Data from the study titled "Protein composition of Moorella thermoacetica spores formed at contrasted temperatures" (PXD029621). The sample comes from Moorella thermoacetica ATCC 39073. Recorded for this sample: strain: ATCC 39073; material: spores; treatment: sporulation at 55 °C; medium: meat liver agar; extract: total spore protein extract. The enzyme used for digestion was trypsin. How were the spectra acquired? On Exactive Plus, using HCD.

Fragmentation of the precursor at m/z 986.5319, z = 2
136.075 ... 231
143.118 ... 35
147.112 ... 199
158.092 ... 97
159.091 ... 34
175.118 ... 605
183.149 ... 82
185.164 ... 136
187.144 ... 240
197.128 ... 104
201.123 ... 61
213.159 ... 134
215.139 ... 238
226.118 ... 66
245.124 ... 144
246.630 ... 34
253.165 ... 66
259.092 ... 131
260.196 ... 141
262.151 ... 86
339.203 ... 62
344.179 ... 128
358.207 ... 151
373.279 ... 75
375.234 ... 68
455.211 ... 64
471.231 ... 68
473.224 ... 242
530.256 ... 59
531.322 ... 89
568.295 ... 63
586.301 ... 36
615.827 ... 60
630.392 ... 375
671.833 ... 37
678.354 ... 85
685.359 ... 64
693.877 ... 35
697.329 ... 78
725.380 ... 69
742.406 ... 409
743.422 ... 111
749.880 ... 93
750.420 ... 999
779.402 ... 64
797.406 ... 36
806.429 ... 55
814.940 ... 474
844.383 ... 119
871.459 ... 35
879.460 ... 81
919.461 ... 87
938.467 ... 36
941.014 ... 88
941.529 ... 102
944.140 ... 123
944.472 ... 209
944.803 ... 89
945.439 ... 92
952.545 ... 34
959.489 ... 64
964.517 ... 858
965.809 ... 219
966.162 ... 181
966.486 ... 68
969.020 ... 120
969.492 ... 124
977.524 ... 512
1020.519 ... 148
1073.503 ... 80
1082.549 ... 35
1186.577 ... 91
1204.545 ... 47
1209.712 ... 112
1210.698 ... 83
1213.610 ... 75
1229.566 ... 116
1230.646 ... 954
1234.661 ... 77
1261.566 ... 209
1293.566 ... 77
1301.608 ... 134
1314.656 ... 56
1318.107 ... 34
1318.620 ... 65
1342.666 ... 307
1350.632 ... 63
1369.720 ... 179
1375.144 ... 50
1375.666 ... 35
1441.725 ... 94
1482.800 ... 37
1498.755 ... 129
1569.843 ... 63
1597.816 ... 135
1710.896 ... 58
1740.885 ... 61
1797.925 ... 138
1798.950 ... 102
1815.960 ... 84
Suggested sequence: TLEEIRPITC[Carbamidomethyl]EVGVLSR - 0.99
Mods: carbamidomethylation on C10 | Monoisotopic mass: 1971.0459 Da | Share of listed intensity explained: 60% | Backbone bonds with an ion: 14 of 16 | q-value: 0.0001 | Residues whose order the peaks leave open: T1-L2, P7-I8
Fragment ions: 158.092 is y1-17, 175.118 is y1, 185.164 is int VL-28, 187.144 is a2, 197.128 is b2-18, 201.123 is int LS, 213.159 is int VL, 215.139 is b2, 245.124 is y2-17, 259.092 is int EE, 262.151 is y2, 344.179 is b3, 358.207 is y3-17, 375.234 is y3, 455.211 is b4-18, 473.224 is b4, 531.322 is y5, 568.295 is b5-18, 586.301 is b5, 615.827 is y11^2, 630.392 is y6, 671.833 is b11^2, 685.359 is y12-17^2, 693.877 is y12^2, 725.380 is b6-17, 742.406 is b6, 749.880 is b13^2, 750.420 is y13^2, 806.429 is y14-17^2, 814.940 is y14^2, 879.460 is y15^2, 919.461 is y8, 952.545 is b8, 977.524 is parent-18^2, 1020.519 is y9, 1213.610 is b10, 1230.646 is y11, 1342.666 is b11, 1369.720 is y12-17, 1441.725 is b12, 1482.800 is y13-17, 1498.755 is b13, 1597.816 is b14, 1710.896 is b15, 1740.885 is y15-17, 1797.925 is b16